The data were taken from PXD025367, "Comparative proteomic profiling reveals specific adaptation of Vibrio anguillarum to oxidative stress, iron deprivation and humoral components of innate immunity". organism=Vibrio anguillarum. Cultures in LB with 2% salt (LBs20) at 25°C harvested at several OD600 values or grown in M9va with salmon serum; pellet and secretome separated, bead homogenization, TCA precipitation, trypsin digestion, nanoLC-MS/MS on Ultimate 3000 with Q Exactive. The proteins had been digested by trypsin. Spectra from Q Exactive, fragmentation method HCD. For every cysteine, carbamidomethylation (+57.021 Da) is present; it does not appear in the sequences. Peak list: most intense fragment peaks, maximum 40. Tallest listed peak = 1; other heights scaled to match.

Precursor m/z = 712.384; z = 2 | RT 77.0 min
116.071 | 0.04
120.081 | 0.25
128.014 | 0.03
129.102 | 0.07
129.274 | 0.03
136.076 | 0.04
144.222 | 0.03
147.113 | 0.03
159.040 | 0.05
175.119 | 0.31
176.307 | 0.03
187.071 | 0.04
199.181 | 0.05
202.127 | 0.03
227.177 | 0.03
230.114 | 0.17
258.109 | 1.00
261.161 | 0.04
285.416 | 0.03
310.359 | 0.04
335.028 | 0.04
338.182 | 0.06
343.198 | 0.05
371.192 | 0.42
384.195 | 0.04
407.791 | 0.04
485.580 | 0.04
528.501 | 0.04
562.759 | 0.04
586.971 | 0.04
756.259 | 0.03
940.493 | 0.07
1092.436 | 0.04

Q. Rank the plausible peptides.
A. [Carbamyl]-DVLLFIDNIYR
Probability: 90%

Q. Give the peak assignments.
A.
y1	175.119
y2	338.182
y7	940.493
b1	159.040
b2	258.109
b3	371.192
a2	230.114
a3	343.198
internal-LL-CO	199.181
internal-LL	227.177
internal-LF	261.161
imm F	120.081
imm Y	136.076

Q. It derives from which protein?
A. ATP synthase subunit beta (atpD, A0A191W7F8), residues 244 to 254.

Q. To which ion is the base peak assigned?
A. The ion b2 gives the peak at m/z 258.109; it corresponds to the first 2 residues (DV), charge 1+.

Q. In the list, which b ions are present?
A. b1, b2 and b3.

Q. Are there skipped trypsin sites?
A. No missed sites.